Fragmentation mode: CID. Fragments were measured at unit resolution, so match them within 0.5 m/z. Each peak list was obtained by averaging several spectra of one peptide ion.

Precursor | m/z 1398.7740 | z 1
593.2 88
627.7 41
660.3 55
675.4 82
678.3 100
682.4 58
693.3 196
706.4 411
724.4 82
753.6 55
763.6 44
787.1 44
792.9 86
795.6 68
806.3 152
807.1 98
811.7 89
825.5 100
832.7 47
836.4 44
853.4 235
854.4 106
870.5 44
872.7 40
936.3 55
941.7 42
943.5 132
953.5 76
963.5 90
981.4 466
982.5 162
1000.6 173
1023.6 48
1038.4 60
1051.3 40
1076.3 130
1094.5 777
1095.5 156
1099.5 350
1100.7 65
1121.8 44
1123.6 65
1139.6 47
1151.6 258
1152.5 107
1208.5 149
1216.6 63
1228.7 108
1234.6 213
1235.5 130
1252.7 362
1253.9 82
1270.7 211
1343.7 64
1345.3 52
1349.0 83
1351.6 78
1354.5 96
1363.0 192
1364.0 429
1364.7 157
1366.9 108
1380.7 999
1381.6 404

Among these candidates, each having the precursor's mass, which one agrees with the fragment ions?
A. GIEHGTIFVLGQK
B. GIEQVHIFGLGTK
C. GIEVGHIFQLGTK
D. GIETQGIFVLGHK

C

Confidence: almost certain, 99%
Peaks accounted for: y6 (693.3); y7 (806.3); y8 (943.5); y9 (1000.6); y10 (1099.5); y11 (1228.7); b6 (593.2); b7 (706.4); b8 (853.4); b9 (981.4); b10 (1094.5); b11 (1151.6); b12 (1252.7); y6-H2O (675.4); b9-H2O (963.5); b12-H2O (1234.6); a7 (678.3); a8 (825.5); precursor-H2O (1380.7); b8 iso1 (854.4); b10 iso1 (1095.5); y10 iso1 (1100.7); b11 iso1 (1152.5); b12-H2O iso1 (1235.5)